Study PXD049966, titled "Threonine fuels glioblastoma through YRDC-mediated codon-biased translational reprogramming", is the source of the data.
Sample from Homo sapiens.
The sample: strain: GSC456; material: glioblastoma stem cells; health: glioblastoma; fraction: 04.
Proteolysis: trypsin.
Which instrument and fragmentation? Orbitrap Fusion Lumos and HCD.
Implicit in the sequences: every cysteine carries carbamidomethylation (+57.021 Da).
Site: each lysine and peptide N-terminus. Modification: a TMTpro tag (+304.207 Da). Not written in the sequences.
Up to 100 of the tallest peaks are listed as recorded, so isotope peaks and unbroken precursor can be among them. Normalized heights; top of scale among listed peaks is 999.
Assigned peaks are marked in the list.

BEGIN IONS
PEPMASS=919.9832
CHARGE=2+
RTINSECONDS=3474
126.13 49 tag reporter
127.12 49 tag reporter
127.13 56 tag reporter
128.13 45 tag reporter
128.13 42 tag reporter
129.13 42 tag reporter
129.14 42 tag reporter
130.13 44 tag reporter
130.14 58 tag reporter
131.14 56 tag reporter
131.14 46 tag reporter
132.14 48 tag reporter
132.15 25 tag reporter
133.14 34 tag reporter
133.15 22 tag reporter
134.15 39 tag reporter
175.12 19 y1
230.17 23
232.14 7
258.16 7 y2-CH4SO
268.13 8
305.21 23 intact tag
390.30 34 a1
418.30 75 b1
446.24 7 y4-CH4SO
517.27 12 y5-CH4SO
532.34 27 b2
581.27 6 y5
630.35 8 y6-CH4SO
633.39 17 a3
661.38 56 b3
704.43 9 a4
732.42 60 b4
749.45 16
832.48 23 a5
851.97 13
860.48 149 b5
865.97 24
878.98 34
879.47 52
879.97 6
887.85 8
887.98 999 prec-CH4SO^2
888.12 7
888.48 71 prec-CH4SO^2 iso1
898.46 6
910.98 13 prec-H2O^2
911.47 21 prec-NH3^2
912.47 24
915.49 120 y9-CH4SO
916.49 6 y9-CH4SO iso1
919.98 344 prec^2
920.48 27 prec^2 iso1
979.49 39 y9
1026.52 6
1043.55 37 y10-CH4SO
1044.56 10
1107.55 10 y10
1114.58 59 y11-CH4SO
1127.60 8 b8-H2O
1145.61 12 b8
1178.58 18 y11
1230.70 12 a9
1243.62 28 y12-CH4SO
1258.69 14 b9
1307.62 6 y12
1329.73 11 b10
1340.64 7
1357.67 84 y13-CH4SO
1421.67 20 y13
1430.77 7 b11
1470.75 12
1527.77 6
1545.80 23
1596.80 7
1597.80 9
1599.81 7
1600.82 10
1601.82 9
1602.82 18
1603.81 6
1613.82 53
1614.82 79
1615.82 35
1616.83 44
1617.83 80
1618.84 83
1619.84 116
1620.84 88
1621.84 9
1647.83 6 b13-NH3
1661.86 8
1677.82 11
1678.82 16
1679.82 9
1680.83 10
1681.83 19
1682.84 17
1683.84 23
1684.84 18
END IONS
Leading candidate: LNEAQPSTIATSM(ox)R (prob. 0.99)
Precursor mass error: -0.5 ppm | Bonds covered: 10 of 13 | Taxon: Homo sapiens